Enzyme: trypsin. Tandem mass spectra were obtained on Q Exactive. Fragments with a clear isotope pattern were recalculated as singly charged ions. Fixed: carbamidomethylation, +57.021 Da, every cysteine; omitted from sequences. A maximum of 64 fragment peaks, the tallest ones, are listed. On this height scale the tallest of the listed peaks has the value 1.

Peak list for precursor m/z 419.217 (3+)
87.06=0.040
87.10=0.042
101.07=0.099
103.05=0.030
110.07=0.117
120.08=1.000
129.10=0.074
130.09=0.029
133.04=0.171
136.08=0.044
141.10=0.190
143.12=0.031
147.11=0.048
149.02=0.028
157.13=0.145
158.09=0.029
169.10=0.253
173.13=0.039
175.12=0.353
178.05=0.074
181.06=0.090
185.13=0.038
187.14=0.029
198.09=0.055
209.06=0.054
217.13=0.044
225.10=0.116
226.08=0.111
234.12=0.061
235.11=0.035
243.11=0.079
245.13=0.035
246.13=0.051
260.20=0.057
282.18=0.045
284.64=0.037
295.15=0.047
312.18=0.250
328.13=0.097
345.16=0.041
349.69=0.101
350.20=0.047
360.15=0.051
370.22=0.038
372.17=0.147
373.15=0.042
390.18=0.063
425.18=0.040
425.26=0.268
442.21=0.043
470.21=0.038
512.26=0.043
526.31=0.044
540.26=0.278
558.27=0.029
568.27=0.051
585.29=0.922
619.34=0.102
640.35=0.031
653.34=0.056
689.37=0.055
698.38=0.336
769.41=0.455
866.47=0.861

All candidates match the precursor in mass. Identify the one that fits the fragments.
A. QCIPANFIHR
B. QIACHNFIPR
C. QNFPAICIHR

The peptide is QNFPAICIHR (C).

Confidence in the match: confident
Peak assignments: {"y1": 175.12, "y2": 312.18, "y3": 425.26, "y4": 585.29, "y5": 698.38, "y5²⁺": 349.69, "y6": 769.41, "y7": 866.47, "b2": 243.11, "b3": 390.18, "b5": 558.27, "y1-NH3": 158.09, "y2-NH3": 295.15, "y4-NH3": 568.27, "y4-NH3²⁺": 284.64, "b2-H2O": 225.10, "b2-NH3": 226.08, "b3-H2O": 372.17, "b3-NH3": 373.15, "b4-NH3": 470.21, "b5-H2O": 540.26, "b6-H2O": 653.34, "a1": 101.07, "PA-CO internal": 141.10, "AI-CO internal": 157.13, "PA internal": 169.10, "AI internal": 185.13, "FP-CO internal": 217.13, "FP internal": 245.13, "PAI internal": 282.18, "AIC internal": 345.16, "PAIC internal": 442.21, "N immonium": 87.06, "H immonium": 110.07, "F immonium": 120.08, "C(cam) immonium": 133.04}